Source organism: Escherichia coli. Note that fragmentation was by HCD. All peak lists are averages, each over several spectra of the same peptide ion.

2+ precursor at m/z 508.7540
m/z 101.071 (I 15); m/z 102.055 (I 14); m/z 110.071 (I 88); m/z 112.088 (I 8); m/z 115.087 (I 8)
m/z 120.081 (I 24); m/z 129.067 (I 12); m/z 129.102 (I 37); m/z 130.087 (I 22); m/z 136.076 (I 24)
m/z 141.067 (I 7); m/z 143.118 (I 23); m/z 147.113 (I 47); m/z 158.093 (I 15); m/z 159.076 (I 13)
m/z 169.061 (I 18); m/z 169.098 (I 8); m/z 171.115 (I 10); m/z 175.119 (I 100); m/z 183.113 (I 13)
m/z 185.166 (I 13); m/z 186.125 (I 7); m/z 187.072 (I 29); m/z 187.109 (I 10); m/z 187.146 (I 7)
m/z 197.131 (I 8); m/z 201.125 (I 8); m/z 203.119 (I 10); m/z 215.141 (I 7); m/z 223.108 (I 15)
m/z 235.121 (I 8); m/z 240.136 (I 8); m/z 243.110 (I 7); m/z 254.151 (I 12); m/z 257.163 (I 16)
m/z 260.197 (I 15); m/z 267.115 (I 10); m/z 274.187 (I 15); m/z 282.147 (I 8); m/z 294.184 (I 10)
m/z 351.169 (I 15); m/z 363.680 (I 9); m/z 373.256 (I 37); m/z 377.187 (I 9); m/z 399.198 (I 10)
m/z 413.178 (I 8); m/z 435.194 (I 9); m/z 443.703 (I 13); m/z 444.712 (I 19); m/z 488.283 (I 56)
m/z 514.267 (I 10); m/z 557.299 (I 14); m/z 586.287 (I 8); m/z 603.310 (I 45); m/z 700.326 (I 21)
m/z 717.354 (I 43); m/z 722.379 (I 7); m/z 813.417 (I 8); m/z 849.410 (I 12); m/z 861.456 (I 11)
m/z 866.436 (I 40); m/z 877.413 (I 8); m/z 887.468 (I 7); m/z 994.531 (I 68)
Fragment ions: 175.12 -> y1; 274.19 -> y2; 373.26 -> y3; 488.28 -> y4; 603.31 -> y5; 717.35 -> y6; 187.07 -> b2; 158.09 -> y1-17; 257.16 -> y2-17; 586.29 -> y5-17; 700.33 -> y6-17; 813.42 -> y7-17; 169.06 -> b2-18; 282.15 -> b3-18; 102.06 -> a1; 159.08 -> a2; 112.09 -> R-17 immonium
First choice: EGLNN(+0.98)DVVR
P(correct): 99%
Modified residues: deamidation on N5; Calculated monoisotopic mass: 1015.4934 Da; Cleavages seen: 7 of 8; Protein's organism: Escherichia coli